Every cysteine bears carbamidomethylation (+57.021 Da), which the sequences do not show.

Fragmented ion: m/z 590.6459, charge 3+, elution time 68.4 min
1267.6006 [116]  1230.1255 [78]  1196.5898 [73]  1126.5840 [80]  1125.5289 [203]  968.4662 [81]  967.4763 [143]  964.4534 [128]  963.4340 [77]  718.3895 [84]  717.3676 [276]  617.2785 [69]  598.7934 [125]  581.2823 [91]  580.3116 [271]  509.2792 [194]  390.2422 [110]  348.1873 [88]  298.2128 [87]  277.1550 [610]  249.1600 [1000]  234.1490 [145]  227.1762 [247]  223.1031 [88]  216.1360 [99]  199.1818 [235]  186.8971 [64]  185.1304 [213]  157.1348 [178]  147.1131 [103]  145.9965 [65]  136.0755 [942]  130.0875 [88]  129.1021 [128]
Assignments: {"y1": 147.1131, "y2": 234.1490, "y5": 509.2792, "y6": 580.3116, "y7": 717.3676, "y9": 967.4763, "y11": 1125.5289, "y12": 1196.5898, "y12²⁺": 598.7934, "y13": 1267.6006, "b2": 277.1550, "b3": 390.2422, "y1-H2O": 129.1021, "y1-NH3": 130.0875, "y2-H2O": 216.1360, "a2": 249.1600, "internal-LA-CO": 157.1348, "internal-LA": 185.1304, "internal-IL-CO": 199.1818, "internal-IL": 227.1762, "internal-ILA": 298.2128, "immonium Y": 136.0755}
Candidates, best first:
  IYILAAGTSYHAGFASK: 99%
Formula: C83H124N20O23
Monoisotopic mass: 1768.9148 Da
Precursor error: +0.6 ppm
Bond coverage: 11 of 16
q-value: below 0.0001
Measured neutral mass: 1768.916 Da
Order not shown by the fragments: I1-Y2, G7-T8, S9-Y10, G13-A15

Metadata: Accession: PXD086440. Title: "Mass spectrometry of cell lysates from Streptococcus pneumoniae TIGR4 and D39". The study's record names Streptococcus pneumoniae TIGR4 and Streptococcus pneumoniae D39. Cell lysates of Streptococcus pneumoniae strains TIGR4, a TIGR4 prp deletion mutant and D39 were fractionated by size-exclusion chromatography to identify an unknown protease. Protein bands from SDS-PAGE of the collected fractions were excised and identified by LC-MS/MS. Filtered lysates separated on Superdex 75 SEC; fractions 4-5 concentrated (10 kDa cutoff), run on 12% SDS-PAGE, Coomassie-stained bands excised and trypsin-digested; LC-MS/MS on Q Exactive HF. Conditions of this sample: strain: TIGR4; genotype: wild type; material: cell lysate; extract: size-exclusion fractions 4-5, >10 kDa, SDS-PAGE band. Enzyme used for proteolysis: trypsin. Spectrometer: Q Exactive HF.